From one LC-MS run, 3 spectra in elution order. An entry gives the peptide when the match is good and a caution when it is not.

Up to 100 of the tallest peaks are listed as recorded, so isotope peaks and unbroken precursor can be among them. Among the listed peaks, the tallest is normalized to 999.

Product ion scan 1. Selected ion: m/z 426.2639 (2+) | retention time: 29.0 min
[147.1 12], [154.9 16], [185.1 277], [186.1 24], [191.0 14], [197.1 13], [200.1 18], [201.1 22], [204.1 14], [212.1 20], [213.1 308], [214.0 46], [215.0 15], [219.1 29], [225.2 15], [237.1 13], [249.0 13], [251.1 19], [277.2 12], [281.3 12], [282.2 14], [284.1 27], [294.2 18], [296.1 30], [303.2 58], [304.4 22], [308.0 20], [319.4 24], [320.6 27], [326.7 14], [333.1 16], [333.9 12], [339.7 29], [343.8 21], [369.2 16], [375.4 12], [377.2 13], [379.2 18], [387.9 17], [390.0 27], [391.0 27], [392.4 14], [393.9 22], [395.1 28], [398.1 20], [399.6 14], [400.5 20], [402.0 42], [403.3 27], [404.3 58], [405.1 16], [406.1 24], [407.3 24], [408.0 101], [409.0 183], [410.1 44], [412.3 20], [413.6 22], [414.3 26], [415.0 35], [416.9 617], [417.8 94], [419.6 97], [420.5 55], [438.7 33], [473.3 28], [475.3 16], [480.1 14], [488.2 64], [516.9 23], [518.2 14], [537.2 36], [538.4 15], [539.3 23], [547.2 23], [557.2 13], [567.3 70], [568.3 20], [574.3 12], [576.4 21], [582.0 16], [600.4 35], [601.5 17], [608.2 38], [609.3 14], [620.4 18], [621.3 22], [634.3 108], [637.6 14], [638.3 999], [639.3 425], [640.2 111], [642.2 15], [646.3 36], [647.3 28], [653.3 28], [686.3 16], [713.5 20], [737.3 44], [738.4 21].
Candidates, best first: unassigned

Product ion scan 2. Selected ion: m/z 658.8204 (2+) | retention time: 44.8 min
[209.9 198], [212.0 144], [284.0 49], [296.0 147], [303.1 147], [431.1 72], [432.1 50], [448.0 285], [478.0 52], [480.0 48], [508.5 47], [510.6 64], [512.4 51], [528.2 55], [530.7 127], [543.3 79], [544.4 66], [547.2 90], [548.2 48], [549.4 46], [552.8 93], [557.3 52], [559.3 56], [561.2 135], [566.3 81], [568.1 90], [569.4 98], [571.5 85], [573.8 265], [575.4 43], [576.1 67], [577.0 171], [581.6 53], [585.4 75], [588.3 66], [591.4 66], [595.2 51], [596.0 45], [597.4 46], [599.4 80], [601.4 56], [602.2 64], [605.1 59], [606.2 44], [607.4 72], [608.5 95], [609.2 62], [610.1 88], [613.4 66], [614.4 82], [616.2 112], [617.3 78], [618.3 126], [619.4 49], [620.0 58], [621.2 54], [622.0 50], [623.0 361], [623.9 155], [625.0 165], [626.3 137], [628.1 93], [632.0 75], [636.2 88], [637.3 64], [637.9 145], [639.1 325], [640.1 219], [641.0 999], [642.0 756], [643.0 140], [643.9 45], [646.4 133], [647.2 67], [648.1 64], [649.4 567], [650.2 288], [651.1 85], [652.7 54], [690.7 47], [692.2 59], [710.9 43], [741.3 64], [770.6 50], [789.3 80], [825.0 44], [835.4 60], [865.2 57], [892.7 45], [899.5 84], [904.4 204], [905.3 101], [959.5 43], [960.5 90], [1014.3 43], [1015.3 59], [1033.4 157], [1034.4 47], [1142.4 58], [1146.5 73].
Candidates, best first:
- VAIEDEIEDQR | 0.95
Molecular formula: C54H89N15O23
Peak annotations: [(303.1, "y2"), (528.2, "b5"), (547.2, "y4"), (573.8, "y9++"), (649.4, "parent-H2O++"), (789.3, "y6"), (899.5, "b8"), (904.4, "y7"), (905.3, "y7 M+1"), (1014.3, "b9"), (1015.3, "y8-H2O"), (1033.4, "y8"), (1034.4, "y8 M+1"), (1142.4, "b10"), (1146.5, "y9")]

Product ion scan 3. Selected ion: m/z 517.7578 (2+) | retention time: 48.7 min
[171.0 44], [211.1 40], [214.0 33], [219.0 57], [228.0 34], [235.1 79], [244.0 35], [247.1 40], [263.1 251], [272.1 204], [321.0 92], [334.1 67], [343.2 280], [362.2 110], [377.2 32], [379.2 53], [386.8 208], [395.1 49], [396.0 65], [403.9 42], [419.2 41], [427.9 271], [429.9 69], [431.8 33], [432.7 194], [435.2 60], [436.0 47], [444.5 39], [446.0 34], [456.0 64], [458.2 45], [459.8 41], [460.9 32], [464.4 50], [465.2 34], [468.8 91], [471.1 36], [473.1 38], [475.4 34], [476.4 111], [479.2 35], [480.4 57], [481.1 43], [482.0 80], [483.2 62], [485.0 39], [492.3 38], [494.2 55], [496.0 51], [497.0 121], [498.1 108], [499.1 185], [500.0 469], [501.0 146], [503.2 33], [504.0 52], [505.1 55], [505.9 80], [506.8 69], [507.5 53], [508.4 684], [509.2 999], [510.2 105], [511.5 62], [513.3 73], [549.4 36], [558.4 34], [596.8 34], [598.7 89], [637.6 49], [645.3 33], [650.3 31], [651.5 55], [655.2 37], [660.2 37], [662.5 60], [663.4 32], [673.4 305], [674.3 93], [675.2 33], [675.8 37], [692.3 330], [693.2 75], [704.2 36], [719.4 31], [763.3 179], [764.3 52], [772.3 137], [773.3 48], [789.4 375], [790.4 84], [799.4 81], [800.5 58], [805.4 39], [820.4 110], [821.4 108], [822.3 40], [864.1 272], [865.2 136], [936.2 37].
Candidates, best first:
- DFVC[+57.0215]GLAPR | 0.98
Molecular formula: C45H71N13O13S
Peak annotations: [(235.1, "a2"), (263.1, "b2"), (272.1, "y2"), (334.1, "a3"), (343.2, "y3"), (362.2, "b3"), (386.8, "y7++"), (509.2, "parent-H2O++"), (513.3, "y5"), (673.4, "y6"), (692.3, "b6"), (693.2, "b6 M+1"), (763.3, "b7"), (764.3, "b7 M+1"), (772.3, "y7"), (773.3, "y7 M+1")]

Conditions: Peptides were produced with trypsin as the protease. For these spectra the fragmentation method was CID. The fragment scans are low resolution (about ±0.5 m/z).